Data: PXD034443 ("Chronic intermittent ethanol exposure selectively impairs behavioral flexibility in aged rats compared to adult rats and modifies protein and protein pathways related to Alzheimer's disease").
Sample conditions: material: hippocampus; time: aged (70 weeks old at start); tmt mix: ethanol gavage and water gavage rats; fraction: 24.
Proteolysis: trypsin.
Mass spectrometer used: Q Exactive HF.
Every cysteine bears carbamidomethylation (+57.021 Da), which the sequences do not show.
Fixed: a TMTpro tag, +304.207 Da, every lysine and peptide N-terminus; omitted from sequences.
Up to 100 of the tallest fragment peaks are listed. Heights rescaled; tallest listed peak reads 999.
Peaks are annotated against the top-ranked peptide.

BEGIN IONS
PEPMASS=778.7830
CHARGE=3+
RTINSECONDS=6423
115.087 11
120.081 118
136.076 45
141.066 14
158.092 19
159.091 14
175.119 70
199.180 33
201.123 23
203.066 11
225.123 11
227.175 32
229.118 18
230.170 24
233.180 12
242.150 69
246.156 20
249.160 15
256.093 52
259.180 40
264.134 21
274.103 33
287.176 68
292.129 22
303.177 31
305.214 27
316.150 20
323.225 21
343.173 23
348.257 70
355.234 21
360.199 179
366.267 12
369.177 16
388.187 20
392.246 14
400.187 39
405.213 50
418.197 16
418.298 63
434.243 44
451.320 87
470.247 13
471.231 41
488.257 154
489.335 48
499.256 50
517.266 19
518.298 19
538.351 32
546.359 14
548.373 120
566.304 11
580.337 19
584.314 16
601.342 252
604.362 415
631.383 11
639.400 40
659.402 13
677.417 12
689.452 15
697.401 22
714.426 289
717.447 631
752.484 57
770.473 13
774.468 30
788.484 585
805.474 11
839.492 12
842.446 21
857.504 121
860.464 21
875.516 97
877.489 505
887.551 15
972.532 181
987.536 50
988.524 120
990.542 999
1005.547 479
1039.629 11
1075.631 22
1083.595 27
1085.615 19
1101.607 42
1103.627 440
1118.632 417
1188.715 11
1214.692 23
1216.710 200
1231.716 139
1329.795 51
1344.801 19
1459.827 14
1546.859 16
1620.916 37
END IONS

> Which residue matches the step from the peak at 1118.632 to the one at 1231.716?
Difference 113.084, in line with leucine or isoleucine (L/I) (residue mass 113.084).

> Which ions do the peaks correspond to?
immonium Y	136.08
y1-NH3+	158.09
y1+	175.12
internal LL-CO	199.18
internal DL-CO	201.12
internal SD	203.07
internal LL	227.18
internal DL	229.12
internal LQ	242.15
y2+	246.16
internal ASD-H2O	256.09
internal QY-CO	264.13
internal ASD	274.10
internal QY	292.13
y3+	303.18
intact tag	305.21
internal SDL	316.15
y4-NH3+	343.17
internal LLQ	355.23
y4+	360.20
internal LQY	405.21
b1+	418.30
y5-NH3+	471.23
y5+	488.26
b2+	489.34
internal LLQY	518.30
y6-NH3+	584.31
y6+	601.34
b3+	604.36
a4+	689.45
y7-NH3+	697.40
y7+	714.43
b4+	717.45
b5-H2O+	770.47
b5+	788.48
b6-H2O+	857.50
y8-NH3+	860.46
b6+	875.52
y8+	877.49
b7-H2O+	972.53
y9-NH3+	988.52
b7+	990.54
y9+	1005.55
a8+	1075.63
b8-H2O+	1085.62
y10-NH3+	1101.61
b8+	1103.63
y10+	1118.63
a9+	1188.72
y11-NH3+	1214.69
b9+	1216.71
y11+	1231.72
b10+	1329.80
y12+	1344.80
y13+	1459.83
y14+	1546.86
b12+	1620.92

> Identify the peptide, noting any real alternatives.
LADLASDLLLQYLLQGGAR
How sure: near certain

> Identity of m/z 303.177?
The ion at m/z 303.177 is y3+, corresponding to the last 3 residues (GAR), charge 1+.

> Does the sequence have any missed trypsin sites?
Count: 0.